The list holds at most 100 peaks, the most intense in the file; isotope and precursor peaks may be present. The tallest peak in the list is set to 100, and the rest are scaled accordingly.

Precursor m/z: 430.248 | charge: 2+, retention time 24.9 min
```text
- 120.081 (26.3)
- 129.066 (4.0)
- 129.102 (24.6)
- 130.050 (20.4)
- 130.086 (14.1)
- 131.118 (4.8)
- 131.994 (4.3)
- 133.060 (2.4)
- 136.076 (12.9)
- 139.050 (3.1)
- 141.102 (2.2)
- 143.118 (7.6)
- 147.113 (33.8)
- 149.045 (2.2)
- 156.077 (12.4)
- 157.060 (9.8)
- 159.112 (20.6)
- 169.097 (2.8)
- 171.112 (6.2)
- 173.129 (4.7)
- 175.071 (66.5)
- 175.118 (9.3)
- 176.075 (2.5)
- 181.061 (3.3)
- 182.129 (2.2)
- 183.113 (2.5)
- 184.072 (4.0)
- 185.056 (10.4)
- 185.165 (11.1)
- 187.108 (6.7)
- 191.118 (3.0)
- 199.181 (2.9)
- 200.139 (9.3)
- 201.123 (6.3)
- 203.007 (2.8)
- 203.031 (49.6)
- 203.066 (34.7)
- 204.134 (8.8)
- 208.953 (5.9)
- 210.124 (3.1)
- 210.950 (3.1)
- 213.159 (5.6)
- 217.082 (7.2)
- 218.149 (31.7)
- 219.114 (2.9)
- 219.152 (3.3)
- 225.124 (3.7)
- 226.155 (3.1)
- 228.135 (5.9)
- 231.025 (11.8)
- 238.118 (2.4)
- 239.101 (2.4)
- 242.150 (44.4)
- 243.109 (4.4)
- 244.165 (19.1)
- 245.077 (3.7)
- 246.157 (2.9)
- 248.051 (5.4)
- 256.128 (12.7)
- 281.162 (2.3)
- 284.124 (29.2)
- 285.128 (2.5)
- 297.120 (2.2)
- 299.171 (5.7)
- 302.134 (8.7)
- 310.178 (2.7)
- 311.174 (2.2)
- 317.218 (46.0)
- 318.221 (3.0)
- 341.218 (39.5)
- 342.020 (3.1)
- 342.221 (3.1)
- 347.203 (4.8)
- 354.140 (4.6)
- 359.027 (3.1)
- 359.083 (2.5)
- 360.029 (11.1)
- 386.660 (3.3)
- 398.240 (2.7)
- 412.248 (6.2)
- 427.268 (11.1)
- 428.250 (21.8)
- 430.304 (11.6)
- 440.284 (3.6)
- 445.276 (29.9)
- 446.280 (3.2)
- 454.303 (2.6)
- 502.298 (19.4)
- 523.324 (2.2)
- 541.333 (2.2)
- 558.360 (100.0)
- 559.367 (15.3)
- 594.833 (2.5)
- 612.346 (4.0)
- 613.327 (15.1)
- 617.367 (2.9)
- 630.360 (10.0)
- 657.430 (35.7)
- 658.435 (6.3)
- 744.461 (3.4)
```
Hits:
  DSVLQVAK	99%
Mods: none
Share of listed intensity explained: 64%
Bonds covered: 7 of 7
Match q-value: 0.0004
Protein match: Early nodulin 1 (OLEA9_A004004, A0A8S0RAZ3)
Location: 70-77
Peak assignments: 147.113: y1, 218.149: y2, 317.218: y3, 445.276: y4, 558.360: y5, 657.430: y6, 744.461: y7, 203.066: b2, 302.134: b3, 129.102: y1-18, 130.086: y1-17, 200.139: y2-18, 201.123: y2-17, 427.268: y4-18, 428.250: y4-17, 541.333: y5-17, 185.056: b2-18, 284.124: b3-18, 175.071: a2, 143.118: int VA-28, 159.112: int SV-28, 169.097: int SV-18, 171.112: int VA, 185.165: int VL-28, 187.108: int SV, 213.159: int VL, 228.135: int QV, 242.150: int LQ, 299.171: int QVA, 341.218: int VLQ, 440.284: int VLQV, 176.075: a2 13C, 219.152: y2 13C, 285.128: b3-18 13C, 318.221: y3 13C, 342.221: int VLQ 13C, 446.280: y4 13C, 559.367: y5 13C, 658.435: y6 13C

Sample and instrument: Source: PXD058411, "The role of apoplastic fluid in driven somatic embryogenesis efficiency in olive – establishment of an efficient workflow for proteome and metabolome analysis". Species: Olea europaea subsp. europaea. The study develops a workflow to analyse proteins and metabolites secreted by olive embryogenic cultures into their liquid conditioned medium, to explore factors affecting somatic embryogenesis competence. Secreted proteins were concentrated by lyophilization, precipitated, and identified by LC-MS/MS, while metabolites were profiled by NMR against fresh control medium. Recorded for this sample: strain: cultivar Galega vulgar, embryogenic line; material: conditioned culture medium (secretome). Enzyme: trypsin. Note that the instrument was Orbitrap Exploris 240.